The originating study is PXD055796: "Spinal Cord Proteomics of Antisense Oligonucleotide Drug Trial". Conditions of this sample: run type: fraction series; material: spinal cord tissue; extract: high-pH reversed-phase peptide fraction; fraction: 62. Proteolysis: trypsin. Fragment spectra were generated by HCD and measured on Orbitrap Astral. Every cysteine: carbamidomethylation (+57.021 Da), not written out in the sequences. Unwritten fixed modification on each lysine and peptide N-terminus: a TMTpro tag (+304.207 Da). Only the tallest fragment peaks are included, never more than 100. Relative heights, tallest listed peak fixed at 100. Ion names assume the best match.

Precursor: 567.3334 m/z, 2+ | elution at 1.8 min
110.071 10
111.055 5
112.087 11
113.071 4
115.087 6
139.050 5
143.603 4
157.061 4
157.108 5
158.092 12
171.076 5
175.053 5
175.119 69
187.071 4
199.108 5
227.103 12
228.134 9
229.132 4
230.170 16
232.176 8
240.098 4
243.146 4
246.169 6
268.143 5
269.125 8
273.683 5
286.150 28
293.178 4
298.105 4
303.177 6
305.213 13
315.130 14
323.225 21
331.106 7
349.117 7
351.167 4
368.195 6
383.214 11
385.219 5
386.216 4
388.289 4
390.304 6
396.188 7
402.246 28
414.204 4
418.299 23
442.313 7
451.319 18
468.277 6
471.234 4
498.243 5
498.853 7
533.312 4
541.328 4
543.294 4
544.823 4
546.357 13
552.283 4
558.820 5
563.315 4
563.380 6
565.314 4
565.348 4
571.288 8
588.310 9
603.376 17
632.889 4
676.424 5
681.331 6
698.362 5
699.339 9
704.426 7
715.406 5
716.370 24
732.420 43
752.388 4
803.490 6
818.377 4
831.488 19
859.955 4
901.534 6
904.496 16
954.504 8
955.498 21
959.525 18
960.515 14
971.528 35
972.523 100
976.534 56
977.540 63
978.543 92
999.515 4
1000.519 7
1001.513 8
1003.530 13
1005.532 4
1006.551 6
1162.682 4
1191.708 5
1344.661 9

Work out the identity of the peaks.
175.119: y(1) +R, 303.177: y(2) +Q, 402.246: y(3) +V, 588.310: y(5) +GE, 716.370: y(6) +Q, 418.299: b(1) +L, 546.357: b(2) +Q, 603.376: b(3) +G, 732.420: b(4) +E, 831.488: b(5) +V, 157.108: y(1)-H2O, 158.092: y(1)-NH3, 286.150: y(2)-NH3, 385.219: y(3)-NH3, 571.288: y(5)-NH3, 698.362: y(6)-H2O, 699.339: y(6)-NH3, 390.304: a(1), 704.426: a(4), 803.490: a(5), 558.820: precursor-NH3^2+, 315.130: internal-QGE, 112.087: Imm-R-NH3, 305.213: cleaved tag

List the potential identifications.
LQGEVQR, confident

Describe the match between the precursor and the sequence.
From the calculated m/z, 567.3335, an error of -0.2 ppm follows.